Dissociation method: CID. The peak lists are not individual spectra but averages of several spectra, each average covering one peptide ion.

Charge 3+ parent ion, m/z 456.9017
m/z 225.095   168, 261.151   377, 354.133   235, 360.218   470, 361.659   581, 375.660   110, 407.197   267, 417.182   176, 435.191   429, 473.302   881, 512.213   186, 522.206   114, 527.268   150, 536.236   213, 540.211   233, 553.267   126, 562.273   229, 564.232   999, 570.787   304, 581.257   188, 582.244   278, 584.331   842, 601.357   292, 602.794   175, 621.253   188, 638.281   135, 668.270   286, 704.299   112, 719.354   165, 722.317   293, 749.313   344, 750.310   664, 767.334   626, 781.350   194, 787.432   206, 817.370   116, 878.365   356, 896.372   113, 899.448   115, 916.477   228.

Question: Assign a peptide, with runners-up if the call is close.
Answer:
1. EVSHEWQLVNK, secure

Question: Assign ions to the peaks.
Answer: 564.232 is b5-H2O; 473.302 is y4; 584.331 is y5-NH3; 750.310 is b6-H2O; 360.218 is y3; 435.191 is b4-H2O; 261.151 is y2; 878.365 is b7-H2O; 570.787 is y9++; 601.357 is y5; 582.244 is b5; 354.133 is internal SHE; 540.211 is internal SHEW; 562.273 is y9-NH3++; 916.477 is y7; 787.432 is y6; 225.095 is internal SH; 527.268 is y8++; 899.448 is y7-NH3; 896.372 is b7; 375.660 is b6-H2O++

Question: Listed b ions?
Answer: b5 and b7.

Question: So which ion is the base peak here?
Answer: Assignment for m/z 564.232: b5-H2O, i.e. the first 5 residues (EVSHE), charge 1+ after loss of water.